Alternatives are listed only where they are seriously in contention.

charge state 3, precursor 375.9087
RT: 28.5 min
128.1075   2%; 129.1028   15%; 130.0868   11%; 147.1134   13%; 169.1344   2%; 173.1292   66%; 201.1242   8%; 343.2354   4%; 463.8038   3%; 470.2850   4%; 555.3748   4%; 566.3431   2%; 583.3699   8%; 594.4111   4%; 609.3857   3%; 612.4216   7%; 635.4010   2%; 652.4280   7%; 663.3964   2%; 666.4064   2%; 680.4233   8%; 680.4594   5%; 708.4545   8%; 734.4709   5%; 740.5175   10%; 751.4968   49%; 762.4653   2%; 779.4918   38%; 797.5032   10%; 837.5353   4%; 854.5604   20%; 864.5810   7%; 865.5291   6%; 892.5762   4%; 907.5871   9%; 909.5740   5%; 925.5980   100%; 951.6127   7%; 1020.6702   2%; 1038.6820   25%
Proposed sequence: SLANKRLPVK (confidence 0.99)
Theoretical neutral mass: 1124.7030 Da
Error: +1.1 ppm
Matched intensity: 58%
Bonds covered: 7 of 9
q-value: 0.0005
Source protein: U3 small nucleolar RNA-associated protein NOL7 (NOL7, Q9UMY1)
Residues: 213-222
Organism: Homo sapiens
Measured neutral mass: 1124.704 Da
Stretches of unproven order: R6-L7, P8-V9
Annotation: y1-H2O 129.1028, y1-NH3 130.0868, y1 147.1134, a2 173.1292, b2 201.1242, y3 343.2354, internal-ANKR 470.2850, y5 612.4216, y6 740.5175, y7-NH3 837.5353, y7 854.5604, y8 925.5980, y9 1038.6820

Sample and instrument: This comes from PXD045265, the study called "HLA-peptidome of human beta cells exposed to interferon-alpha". The sample was sourced from Homo sapiens. Protease treatment was omitted before the peptides were measured. Acquired on Q Exactive HF.